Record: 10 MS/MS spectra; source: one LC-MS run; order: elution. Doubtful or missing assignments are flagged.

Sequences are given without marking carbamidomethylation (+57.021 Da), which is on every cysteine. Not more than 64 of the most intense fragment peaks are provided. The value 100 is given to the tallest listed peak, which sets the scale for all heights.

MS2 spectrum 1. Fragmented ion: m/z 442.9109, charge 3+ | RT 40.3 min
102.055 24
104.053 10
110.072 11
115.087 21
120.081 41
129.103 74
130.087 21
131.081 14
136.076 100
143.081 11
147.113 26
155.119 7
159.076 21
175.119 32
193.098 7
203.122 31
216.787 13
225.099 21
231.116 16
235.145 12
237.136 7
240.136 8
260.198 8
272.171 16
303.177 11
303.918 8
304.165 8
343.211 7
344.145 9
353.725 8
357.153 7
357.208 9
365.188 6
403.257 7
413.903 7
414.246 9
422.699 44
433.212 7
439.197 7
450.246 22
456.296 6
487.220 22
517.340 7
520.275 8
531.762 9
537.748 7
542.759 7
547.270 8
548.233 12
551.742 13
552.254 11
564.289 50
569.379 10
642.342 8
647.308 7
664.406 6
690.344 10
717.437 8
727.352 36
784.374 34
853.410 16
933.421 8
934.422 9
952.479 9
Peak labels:
ion	m/z
immonium E	102.06
immonium H	110.07
immonium F	120.08
y1-H2O	129.10
y1-NH3	130.09
y1	147.11
b2	225.10
y2	260.20
y6	717.44
Rank 1: SHQEKPNFVIK
Certainty: high, 90%
Theoretical neutral mass: 1325.7092 Da
Precursor error: +1.3 ppm
Cleavages seen: 4 of 10
Protein match: Histidine--tRNA ligase, mitochondrial (Hars2, Q99KK9)
Species: Mus musculus
Probable second peptide in the scan: TGYNFQR, charge 2, m/z 443.22; its peaks: b2 159.08, y1 175.12, y2 303.18, y3 450.25, y4 564.29, y5 727.35, y6 784.37

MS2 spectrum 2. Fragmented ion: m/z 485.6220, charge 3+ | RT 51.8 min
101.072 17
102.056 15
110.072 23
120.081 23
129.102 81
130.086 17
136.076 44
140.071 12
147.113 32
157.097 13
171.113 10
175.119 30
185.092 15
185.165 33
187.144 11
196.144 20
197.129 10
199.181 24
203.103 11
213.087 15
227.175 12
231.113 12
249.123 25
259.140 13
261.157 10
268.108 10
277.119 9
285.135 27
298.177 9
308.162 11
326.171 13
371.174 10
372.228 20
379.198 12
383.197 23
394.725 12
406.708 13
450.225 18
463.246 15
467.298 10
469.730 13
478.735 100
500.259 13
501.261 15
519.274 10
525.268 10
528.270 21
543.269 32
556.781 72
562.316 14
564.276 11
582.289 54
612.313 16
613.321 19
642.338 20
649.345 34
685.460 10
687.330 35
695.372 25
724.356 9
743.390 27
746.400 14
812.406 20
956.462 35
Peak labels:
ion	m/z
immonium Q	101.07
immonium E	102.06
y1-H2O	129.10
y1-NH3	130.09
y1	147.11
b4	543.27
b5	642.34
y6	685.46
Rank 1: RAEWVQTVPLKK
Certainty: high, 90%
Theoretical neutral mass: 1453.8405 Da
Precursor error: +2.5 ppm
Cleavages seen: 4 of 11
Protein match: Serine/threonine-protein kinase MRCK gamma (Cdc42bpg, Q80UW5)
Species: Mus musculus
Probable second peptide in the scan: ETIGVGSYSVCKR, charge 3, m/z 485.91; its peaks: y1 175.12, y3 463.25, y4 562.32, y5 649.35, y6 812.41, y8 956.46

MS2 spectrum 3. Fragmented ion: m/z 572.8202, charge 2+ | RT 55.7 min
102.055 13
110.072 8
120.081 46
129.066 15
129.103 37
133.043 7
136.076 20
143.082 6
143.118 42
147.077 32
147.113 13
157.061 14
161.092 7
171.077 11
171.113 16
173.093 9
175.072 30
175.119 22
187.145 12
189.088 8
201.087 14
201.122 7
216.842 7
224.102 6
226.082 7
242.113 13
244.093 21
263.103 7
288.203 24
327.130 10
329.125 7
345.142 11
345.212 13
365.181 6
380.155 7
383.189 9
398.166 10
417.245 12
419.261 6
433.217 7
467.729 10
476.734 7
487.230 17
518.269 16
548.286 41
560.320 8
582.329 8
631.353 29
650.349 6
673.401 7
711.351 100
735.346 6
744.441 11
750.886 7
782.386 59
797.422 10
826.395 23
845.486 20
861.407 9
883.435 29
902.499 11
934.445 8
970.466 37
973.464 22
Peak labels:
ion	m/z
a1	102.06
a2	173.09
y1	175.12
b2	201.09
b4-H2O	383.19
y4	518.27
y5	631.35
y6	744.44
y7	845.49
Rank 1: EAVTILSQQR
Certainty: high, 90%
Theoretical neutral mass: 1143.6248 Da
Precursor error: +0.9 ppm
Cleavages seen: 6 of 9
Protein match: Golgi-associated PDZ and coiled-coil motif-containing protein (Gopc, Q8BH60)
Species: Mus musculus
Probable second peptide in the scan: GLFDEYGSKK, charge 2, m/z 572.29; its peaks: y1 147.11, b2 171.11, y4 419.26, y5 582.33, y7 826.40, y8 973.46

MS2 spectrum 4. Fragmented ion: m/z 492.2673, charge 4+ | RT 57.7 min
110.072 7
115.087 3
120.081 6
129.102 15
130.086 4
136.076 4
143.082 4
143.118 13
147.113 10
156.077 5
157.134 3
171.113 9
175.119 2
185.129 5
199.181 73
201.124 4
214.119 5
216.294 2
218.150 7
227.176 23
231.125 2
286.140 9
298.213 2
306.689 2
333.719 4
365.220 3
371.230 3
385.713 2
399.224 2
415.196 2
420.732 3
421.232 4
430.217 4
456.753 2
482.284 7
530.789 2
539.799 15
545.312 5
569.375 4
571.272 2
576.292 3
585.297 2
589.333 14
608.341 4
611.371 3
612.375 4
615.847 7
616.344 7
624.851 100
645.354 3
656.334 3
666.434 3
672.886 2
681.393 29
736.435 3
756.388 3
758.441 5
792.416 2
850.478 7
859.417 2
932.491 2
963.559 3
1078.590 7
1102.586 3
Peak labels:
ion	m/z
immonium H	110.07
y1	175.12
y6 2+	430.22
b10-H2O 2+	545.31
y4	576.29
y6	859.42
Rank 1: RITASEALKHPWICQR
Certainty: low, 60%
Close rivals: anything else - low, 40%
Probable second peptide in the scan: IIAVDINKDKFAK, charge 3, m/z 492.29; its peaks: y1 147.11, y2 218.15, b2 227.18, b3 298.21, y3 365.22, y5 608.34, y6 736.44, y7 850.48, y8 963.56, y9 1078.59

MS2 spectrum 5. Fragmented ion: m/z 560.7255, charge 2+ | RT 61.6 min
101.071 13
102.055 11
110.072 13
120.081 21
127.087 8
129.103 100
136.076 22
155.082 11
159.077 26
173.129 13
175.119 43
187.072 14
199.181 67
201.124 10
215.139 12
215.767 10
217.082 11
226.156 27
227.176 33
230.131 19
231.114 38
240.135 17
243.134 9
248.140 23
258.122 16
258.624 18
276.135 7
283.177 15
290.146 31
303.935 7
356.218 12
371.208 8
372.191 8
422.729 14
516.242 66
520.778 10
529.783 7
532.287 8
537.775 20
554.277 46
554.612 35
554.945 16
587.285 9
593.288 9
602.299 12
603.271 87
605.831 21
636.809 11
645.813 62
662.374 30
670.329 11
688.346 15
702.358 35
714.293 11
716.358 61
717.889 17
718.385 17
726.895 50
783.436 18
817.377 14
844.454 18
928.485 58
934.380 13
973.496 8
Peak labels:
ion	m/z
immonium E	102.06
immonium F	120.08
y1-H2O	129.10
immonium Y	136.08
a2	159.08
b2	187.07
y5	714.29
y7	934.38
Rank 1: DAGYCMEFK
Certainty: high, 90%
Theoretical neutral mass: 1119.4365 Da
Precursor error: -0.1 ppm
Cleavages seen: 2 of 8
Protein match: Somatomedin-B and thrombospondin type-1 domain-containing protein (Sbspon, Q3UPR9)
Species: Mus musculus
Probable second peptide in the scan: QFLSETEKLSPEDR, charge 3, m/z 560.28; its peaks: y1 175.12, b2 276.14, y2 290.15, y4 516.24, y5 603.27, y6 716.36, y7 844.45, y8 973.50

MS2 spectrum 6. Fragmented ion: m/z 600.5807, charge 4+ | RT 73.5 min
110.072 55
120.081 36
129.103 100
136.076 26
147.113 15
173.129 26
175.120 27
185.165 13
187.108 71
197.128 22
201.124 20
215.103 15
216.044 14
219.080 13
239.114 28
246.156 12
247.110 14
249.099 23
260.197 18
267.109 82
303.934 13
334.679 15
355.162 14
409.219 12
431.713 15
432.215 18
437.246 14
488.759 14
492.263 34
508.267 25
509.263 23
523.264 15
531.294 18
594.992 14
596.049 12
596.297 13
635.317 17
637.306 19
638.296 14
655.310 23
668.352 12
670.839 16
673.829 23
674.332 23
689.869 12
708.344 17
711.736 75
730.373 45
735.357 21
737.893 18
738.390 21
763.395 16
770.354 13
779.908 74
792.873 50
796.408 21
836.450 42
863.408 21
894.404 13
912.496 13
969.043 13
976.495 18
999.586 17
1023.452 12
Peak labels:
ion	m/z
immonium H	110.07
y1	175.12
a2	239.11
b2-H2O	249.10
b2	267.11
y6 2+	334.68
internal PADA	355.16
y5	531.29
y6	668.35
y21 3+	711.74
y8	796.41
y18 2+	912.50
y19 2+	969.04
Rank 1: HEPVLPRPPLPADALGAHGEAVR
Certainty: high, 90%
Theoretical neutral mass: 2398.2870 Da
Precursor error: +2.8 ppm
Cleavages seen: 7 of 22
Protein match: Polypeptide N-acetylgalactosaminyltransferase 12 (Galnt12, Q8BGT9)
Species: Mus musculus

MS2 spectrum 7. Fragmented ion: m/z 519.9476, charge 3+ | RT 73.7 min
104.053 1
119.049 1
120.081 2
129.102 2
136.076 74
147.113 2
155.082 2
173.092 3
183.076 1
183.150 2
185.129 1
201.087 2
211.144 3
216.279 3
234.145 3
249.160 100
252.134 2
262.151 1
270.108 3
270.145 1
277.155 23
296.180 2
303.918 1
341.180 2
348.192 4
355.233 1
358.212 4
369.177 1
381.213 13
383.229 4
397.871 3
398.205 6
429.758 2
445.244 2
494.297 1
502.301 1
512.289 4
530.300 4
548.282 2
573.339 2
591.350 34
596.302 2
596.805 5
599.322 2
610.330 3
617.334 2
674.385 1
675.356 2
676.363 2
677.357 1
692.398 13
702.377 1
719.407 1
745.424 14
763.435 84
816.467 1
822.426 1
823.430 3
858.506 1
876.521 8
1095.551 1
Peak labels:
ion	m/z
immonium F	120.08
a2	155.08
b2	183.08
y7 2+	429.76
y5-H2O	599.32
y5	617.33
y6	745.42
y7	858.51
Rank 1: [-17.0265]-QAEFQILKAELER
Certainty: high, 90%
Theoretical neutral mass: 1556.8199 Da
Precursor error: +0.7 ppm
Cleavages seen: 4 of 12
Protein match: MORC family CW-type zinc finger protein 4 (Morc4, Q8BMD7)
Species: Mus musculus

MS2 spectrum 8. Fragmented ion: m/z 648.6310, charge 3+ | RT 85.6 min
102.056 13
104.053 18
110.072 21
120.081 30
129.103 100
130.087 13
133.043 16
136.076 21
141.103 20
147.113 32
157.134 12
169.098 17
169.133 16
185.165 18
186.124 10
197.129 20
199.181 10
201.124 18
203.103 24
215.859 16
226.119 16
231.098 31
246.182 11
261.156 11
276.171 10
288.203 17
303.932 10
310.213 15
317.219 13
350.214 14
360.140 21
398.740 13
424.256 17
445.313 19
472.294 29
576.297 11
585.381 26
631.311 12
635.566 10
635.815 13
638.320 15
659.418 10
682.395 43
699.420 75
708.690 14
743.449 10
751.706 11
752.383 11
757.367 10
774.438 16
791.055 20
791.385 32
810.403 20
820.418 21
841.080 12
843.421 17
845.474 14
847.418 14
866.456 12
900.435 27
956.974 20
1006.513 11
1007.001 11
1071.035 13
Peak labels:
ion	m/z
immonium M	104.05
immonium H	110.07
immonium F	120.08
y1-H2O	129.10
y1-NH3	130.09
immonium C(cam)	133.04
immonium Y	136.08
y1	147.11
a2	157.13
y2	261.16
y5	576.30
y7	810.40
b7	843.42
Rank 1: AIYHMLNMCSFDVTNK
Certainty: high, 90%
Theoretical neutral mass: 1942.8740 Da
Precursor error: -1.4 ppm
Cleavages seen: 5 of 15
Protein match: V-type proton ATPase 116 kDa subunit a 2 (Atp6v0a2, P15920)
Species: Mus musculus

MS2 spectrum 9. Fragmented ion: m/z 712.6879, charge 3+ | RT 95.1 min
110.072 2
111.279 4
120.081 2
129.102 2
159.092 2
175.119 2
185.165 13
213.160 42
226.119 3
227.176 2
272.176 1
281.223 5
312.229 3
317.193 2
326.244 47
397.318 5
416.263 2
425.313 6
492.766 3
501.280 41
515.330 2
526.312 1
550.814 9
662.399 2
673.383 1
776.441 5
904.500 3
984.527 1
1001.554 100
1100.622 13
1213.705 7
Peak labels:
ion	m/z
immonium F	120.08
y1-H2O	129.10
immonium W	159.09
a2	272.18
Rank 1: WLDGFRKWYYNAAGFNK
Certainty: low, 60%
Close rivals: anything else - low, 40%

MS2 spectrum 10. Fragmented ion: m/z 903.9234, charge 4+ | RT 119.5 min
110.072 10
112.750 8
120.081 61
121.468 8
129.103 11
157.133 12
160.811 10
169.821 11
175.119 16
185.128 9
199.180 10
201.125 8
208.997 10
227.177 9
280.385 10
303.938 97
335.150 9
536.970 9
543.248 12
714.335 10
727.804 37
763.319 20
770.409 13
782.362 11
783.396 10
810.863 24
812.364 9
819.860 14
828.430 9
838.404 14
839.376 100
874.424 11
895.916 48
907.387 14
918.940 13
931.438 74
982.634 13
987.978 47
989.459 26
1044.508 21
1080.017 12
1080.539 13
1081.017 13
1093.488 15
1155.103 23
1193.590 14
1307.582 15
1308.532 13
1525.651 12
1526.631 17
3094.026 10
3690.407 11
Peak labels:
ion	m/z
immonium H	110.07
immonium F	120.08
internal AI-CO	157.13
y1	175.12
internal AI	185.13
internal IL-CO	199.18
internal IL	227.18
b6	543.25
y12 2+	782.36
y13 2+	810.86
y14 2+	839.38
y15 2+	895.92
y7	907.39
y16 2+	931.44
y17 2+	987.98
y18 2+	1044.51
y19 2+	1080.02
y8	1093.49
b15	1525.65
Rank 1: GPSTEATDFTEGNFAILALGGGYLHWGHFEMMR
Certainty: high, 90%
Theoretical neutral mass: 3611.6602 Da
Precursor error: +1.2 ppm
Cleavages seen: 12 of 32
Protein match: Large ribosomal subunit protein uL16m (Mrpl16, Q99N93)
Species: Mus musculus

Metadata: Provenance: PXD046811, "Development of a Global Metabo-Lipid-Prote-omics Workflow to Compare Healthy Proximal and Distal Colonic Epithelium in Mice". The sample under study is from Mus musculus. Proximal and distal colonic epithelium of healthy wild-type mice were compared using a combined metabolomics, lipidomics and proteomics workflow. Each colon region was sampled from four mice in three biopsies each. The proteomics data are label-free. The sample: genotype: wild type; health: healthy. enzyme=trypsin. MS instrument: Q Exactive HF-X | fragmentation: HCD.